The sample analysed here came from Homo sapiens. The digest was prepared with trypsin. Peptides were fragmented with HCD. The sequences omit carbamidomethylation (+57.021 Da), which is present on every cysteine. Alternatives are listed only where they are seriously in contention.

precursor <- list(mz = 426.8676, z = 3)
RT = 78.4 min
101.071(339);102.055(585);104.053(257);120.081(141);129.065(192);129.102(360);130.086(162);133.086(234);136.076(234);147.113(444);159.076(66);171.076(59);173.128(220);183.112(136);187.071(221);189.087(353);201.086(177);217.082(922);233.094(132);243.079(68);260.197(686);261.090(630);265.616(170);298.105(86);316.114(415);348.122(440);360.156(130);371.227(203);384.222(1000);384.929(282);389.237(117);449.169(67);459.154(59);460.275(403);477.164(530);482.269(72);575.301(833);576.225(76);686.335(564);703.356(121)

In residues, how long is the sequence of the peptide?
The peptide is 11 residues long.

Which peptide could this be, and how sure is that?
SEMEVQDAELK
Est. probability: 0.99
Next best: none

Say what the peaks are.
| m/z | ion |
|---|---|
| 101.071 | immonium Q |
| 102.055 | immonium E |
| 104.053 | immonium M |
| 129.102 | y1-H2O |
| 130.086 | y1-NH3 |
| 147.113 | y1 |
| 159.076 | internal-DA-CO |
| 187.071 | internal-DA |
| 189.087 | a2 |
| 201.086 | internal-AE |
| 217.082 | b2 |
| 233.094 | internal-EM-CO |
| 243.079 | internal-EM-H2O |
| 260.197 | y2 |
| 261.090 | internal-EM |
| 316.114 | internal-DAE |
| 348.122 | b3 |
| 360.156 | internal-MEV |
| 371.227 | y3-H2O |
| 389.237 | y3 |
| 449.169 | a4 |
| 459.154 | b4-H2O |
| 460.275 | y4 |
| 477.164 | b4 |
| 575.301 | y5 |
| 686.335 | y6-NH3 |
| 703.356 | y6 |

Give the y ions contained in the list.
y1, y2, y3, y4, y5 and y6.

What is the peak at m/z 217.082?
The peak at m/z 217.082 is the ion b2, which here means the first 2 residues (SE), charge 1+.

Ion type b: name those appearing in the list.
b2, b3 and b4.

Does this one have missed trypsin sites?
No.